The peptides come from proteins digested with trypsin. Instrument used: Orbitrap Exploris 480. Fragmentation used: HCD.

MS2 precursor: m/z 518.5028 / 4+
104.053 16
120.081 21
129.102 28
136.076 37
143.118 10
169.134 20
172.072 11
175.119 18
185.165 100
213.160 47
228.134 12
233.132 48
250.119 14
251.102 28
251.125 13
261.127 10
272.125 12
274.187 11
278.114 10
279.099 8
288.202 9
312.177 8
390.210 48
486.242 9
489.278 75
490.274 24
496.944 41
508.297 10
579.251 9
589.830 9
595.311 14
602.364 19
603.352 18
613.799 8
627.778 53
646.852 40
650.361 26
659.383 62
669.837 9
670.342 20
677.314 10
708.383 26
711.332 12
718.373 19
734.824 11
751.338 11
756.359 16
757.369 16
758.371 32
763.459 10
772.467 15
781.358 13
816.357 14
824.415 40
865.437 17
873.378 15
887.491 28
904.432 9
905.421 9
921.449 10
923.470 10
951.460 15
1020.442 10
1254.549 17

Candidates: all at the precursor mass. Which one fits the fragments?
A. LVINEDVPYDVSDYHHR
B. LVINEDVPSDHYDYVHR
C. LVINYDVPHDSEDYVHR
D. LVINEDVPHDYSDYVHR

C, i.e. LVINYDVPHDSEDYVHR.

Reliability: 0.99
Annotation: {"175.119": "y1", "312.177": "y2", "1020.442": "y8", "579.251": "y9(2+)", "1254.549": "y10", "627.778": "y10(2+)", "677.314": "y11(2+)", "734.824": "y12(2+)", "816.357": "y13(2+)", "873.378": "y14(2+)", "213.160": "b2", "603.352": "b5", "718.373": "b6", "185.165": "a2", "136.076": "Imm-Y"}
Likely interfering peptide: M(ox)INYKDLGLVNTR, charge 3, m/z 518.28; its peaks: b2 261.127, y3 390.210, y4 489.278, y5 602.364, y6 659.383, y7 772.467, b6 781.358, y8 887.491, b8 951.460